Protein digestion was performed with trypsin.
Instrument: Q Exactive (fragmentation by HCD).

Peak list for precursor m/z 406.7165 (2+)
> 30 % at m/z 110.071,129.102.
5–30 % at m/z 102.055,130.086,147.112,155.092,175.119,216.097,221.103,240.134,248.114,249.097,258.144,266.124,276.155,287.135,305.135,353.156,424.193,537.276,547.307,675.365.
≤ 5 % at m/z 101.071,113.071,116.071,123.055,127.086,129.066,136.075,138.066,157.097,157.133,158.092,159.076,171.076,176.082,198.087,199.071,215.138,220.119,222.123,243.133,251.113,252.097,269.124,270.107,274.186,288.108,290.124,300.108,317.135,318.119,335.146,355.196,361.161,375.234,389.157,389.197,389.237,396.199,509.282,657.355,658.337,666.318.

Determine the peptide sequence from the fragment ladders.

Since the precursor at m/z 406.7165 has charge 2+, its neutral mass is 811.418 Da.

y series from the C-terminal end, starting value H2O + H+ (19.018):
y1 147.112: +128.094 = K
y2 276.155: +129.043 = E
y3 389.237: +113.082 = L/I
y5 547.307: +158.070 = a gap (could be A + S, or G + T, in either order)
y6 675.365: +128.058 = Q
Last y ion to whole peptide (MH+): 137.06 = H

The b ladder begins at 1.007 (a proton) and is read from the N-terminus:
b2 266.124: +265.117 = a gap (could be H + Q, in either order)
b3 353.156: +87.032 = S
b4 424.193: +71.037 = A
b5 537.276: +113.083 = L/I
b6 666.318: +129.042 = E
Whole peptide (MH+, less water) minus the last b ion: 128.10 = K

HQSAIEK is the matched peptide, and its calculated mass is 811.419 Da. Caveat: nothing in these steps tells L from I.

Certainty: 0.99
Matched peaks:
147.112  y_1
276.155  y_2
389.237  y_3
547.307  y_5
675.365  y_6
266.124  b_2
353.156  b_3
424.193  b_4
537.276  b_5
666.318  b_6
129.102  y_1-H2O
130.086  y_1-NH3
258.144  y_2-H2O
657.355  y_6-H2O
658.337  y_6-NH3
248.114  b_2-H2O
249.097  b_2-NH3
335.146  b_3-H2O
396.199  a_4
509.282  a_5
159.076  int SA
198.087  int QS-H2O
215.138  int IE-CO
216.097  int QS
243.133  int IE
269.124  int QSA-H2O
287.135  int QSA
101.071  immonium Q
102.055  immonium E
110.071  immonium H